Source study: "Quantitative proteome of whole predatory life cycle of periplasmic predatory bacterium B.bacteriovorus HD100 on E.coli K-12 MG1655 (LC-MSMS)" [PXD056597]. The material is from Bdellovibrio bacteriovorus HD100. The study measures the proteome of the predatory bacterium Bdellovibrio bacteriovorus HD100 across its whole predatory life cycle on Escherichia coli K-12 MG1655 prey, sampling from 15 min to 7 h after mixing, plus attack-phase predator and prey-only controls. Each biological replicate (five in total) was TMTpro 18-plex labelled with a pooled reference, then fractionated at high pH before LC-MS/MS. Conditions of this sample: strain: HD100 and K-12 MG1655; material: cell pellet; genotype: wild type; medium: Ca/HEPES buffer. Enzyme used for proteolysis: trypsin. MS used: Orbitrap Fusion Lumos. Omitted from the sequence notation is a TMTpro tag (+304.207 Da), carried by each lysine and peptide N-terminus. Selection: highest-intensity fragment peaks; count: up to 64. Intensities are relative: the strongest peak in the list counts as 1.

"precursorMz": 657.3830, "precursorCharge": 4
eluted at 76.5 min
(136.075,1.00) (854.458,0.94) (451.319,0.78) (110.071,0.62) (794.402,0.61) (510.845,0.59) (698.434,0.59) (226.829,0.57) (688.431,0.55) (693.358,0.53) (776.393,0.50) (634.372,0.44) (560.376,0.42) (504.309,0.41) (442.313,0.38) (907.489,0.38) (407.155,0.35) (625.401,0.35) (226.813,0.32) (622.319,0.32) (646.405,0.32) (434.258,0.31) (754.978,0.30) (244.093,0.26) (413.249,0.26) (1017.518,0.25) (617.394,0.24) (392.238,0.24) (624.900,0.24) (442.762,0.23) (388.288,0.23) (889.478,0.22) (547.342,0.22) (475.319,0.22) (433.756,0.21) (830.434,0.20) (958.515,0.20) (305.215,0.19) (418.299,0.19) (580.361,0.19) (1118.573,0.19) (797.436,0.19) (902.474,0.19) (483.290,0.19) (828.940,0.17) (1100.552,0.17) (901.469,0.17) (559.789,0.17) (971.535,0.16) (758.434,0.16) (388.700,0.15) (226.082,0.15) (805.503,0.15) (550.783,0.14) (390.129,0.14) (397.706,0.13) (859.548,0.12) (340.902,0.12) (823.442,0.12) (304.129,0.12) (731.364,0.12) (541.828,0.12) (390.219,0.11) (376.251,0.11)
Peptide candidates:
* IESYGYTLFEVHKK - 0.99
Elemental formula: C105[13C]21H195N21[15N]6O32 | Matched intensity: 44% | Bonds covered: 13 of 13 | From protein: Metallo-beta-lactamase superfamily protein (Bd2387, Q6MKK1) | Taxon: Bdellovibrio bacteriovorus | Stretches of unproven order: none
Matched peaks:
mz,ion
136.075,Y immonium
854.458,b5+
451.319,y1+
110.071,H immonium
510.845,y3++
698.434,y6++
634.372,b3+
560.376,y4++
442.313,y2++
625.401,y5++ isotope
754.978,y7++
1017.518,b6+
624.900,y5++
547.342,b2+
305.215,whole tag
418.299,b1+
1118.573,b7+
797.436,b4+
1100.552,b7-H2O+
805.503,y8++
340.902,y3+++
Probably mixed in: GLPEGAEIAVQLEGER/3 at m/z 658.03, with b2+ 475.319, y6+ 731.364, b5+ 758.434, y7+ 830.434, y8+ 901.469, b7+ 958.515